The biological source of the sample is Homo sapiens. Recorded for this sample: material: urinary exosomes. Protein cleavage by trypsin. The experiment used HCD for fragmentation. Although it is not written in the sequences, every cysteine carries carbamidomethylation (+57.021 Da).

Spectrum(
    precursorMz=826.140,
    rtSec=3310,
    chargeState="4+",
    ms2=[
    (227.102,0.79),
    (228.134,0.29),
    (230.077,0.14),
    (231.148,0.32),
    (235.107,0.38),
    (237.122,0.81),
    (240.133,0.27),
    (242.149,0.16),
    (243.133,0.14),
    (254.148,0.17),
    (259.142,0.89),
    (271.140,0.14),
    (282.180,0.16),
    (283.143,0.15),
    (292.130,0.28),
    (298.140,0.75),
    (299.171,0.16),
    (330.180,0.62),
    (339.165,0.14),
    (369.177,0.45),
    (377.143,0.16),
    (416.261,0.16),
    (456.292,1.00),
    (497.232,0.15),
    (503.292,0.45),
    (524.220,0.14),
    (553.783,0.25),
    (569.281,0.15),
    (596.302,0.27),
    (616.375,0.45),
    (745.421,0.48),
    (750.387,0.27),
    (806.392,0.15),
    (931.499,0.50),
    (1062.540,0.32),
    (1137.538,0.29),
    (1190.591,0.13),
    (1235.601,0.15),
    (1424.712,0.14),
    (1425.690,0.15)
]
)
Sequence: LSGGDDDAAGQFFPEAAQVAYQMWELSAVAR selected as M+1 (prob. 0.90)
Elemental formula: C146H214N38O48S | Share of listed intensity explained: 39% | Bond coverage: 8 of 30 | Protein match: Annexin A6 (ANXA6, P08133) | Residues: 320-350 | Species: Homo sapiens | Residues whose order the peaks leave open: L1-V19, A20-Y21, A28-R31
Fragment ions: 230.077 (int. GGD) | 240.133 (b3-H2O) | 242.149 (int. AVA) | 271.140 (int. AAQ) | 298.140 (int. PEA) | 299.171 (int. AQV) | 369.177 (int. PEAA) | 416.261 (y4) | 497.232 (int. PEAAQ) | 503.292 (y5) | 596.302 (int. PEAAQV) | 616.375 (y6) | 745.421 (y7) | 931.499 (y8) | 1062.540 (y9) | 1190.591 (y10) | 1424.712 (y12)